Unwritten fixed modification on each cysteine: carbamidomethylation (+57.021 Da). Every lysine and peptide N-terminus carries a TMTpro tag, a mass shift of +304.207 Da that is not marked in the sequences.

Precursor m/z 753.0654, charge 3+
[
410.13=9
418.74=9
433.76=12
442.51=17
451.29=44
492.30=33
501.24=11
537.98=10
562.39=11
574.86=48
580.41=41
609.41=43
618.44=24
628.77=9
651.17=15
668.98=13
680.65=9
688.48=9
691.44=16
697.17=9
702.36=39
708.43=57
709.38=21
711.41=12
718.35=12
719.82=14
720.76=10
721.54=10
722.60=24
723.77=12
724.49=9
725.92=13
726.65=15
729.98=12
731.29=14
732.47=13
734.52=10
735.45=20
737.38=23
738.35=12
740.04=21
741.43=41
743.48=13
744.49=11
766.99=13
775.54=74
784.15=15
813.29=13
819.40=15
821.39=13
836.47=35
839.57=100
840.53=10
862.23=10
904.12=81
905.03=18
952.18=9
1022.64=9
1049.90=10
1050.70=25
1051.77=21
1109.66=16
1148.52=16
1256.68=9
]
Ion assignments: {"y1 +K": 451.29, "y2 +E": 580.41, "y3 +Q": 708.43, "y4 +Q": 836.47, "y4^2+": 418.74, "y5 +W": 1022.64, "y6 +S": 1109.66, "y7 +F": 1256.68, "y7^2+": 628.77, "b7^2+": 501.24, "b8 +F": 1148.52, "b8^2+": 574.86, "b9^2+ +S": 618.44, "b11^2+ +WQ": 775.54, "b12^2+ +Q": 839.57, "b13^2+ +E": 904.12, "y2-H2O": 562.39, "y3-NH3": 691.44, "b7-H2O^2+": 492.30, "b9-H2O^2+": 609.41, "b10-H2O^2+": 702.36, "b10^2+ or b4-NH3": 711.41, "y3 13C": 709.38}
Suggested sequence: HQASSSVFSWQQEK 99%
Elemental formula: C88[13C]14H155N23[15N]4O30
Monoisotopic mass: 2256.1784 Da
Matched intensity: 57%
Species: Homo sapiens
Measured neutral mass: 2256.174 Da
Residues whose order the peaks leave open: H1-V7

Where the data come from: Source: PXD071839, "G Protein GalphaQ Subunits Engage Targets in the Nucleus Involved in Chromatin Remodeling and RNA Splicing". Sample species: Homo sapiens. Biotin labeling (500 µM, 1 h), streptavidin pulldown, on-bead trypsin digestion, TMT10plex labeling, high-pH reversed-phase fractionation into 8 fractions; nano-LC C18 on Orbitrap Fusion with multinotch SPS-MS3; Proteome Discoverer 2.4. The sample: strain: HEK293A; material: cells; extract: streptavidin pulldown of biotinylated proteins; multiplexed conditions: Galphaq(Q209L)-TurboID, Galphaq(wild type)-TurboID, TurboID-CaaX control. Digested with trypsin. Setup: Orbitrap Fusion, CID. Low-resolution MS/MS; allow 0.5 m/z on fragment masses.